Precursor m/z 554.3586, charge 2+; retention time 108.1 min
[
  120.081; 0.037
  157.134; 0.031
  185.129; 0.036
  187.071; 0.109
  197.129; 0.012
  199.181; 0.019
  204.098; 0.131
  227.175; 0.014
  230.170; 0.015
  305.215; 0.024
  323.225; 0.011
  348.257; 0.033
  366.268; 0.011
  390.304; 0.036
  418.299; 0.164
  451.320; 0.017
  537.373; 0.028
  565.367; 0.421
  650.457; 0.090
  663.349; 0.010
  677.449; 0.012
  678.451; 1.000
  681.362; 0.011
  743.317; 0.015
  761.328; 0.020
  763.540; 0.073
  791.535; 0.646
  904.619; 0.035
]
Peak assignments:
y2: 204.098
b1: 418.299
b2: 565.367
b3: 678.451
b4: 791.535
b5: 904.619
y2-NH3: 187.071
a1: 390.304
a2: 537.373
a3: 650.457
a4: 763.540
int IA-CO: 157.134
int IA: 185.129
int LI-CO: 199.181
int LI: 227.175
imm F: 120.081
intact tag: 305.215
Plausible peptides:
#1 [+304.2071]-IFLIIAN | uncertain, 45%
#2 [+304.2071]-LFLIIAN | uncertain, 45%
Leucine and isoleucine cannot be told apart here.
Precursor neutral mass: 1106.703 Da

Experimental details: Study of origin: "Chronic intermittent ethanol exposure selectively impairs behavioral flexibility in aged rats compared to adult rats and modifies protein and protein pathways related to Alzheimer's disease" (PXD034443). Species sampled: Rattus norvegicus. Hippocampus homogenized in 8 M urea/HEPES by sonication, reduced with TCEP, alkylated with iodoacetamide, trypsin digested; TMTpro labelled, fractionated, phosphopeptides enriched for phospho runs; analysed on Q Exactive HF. The sample: material: hippocampus; time: young adult (8 weeks old at start); tmt mix: ethanol gavage and water gavage rats; fraction: 3. The protein sample was treated with trypsin for digestion. Source instrument: Q Exactive HF.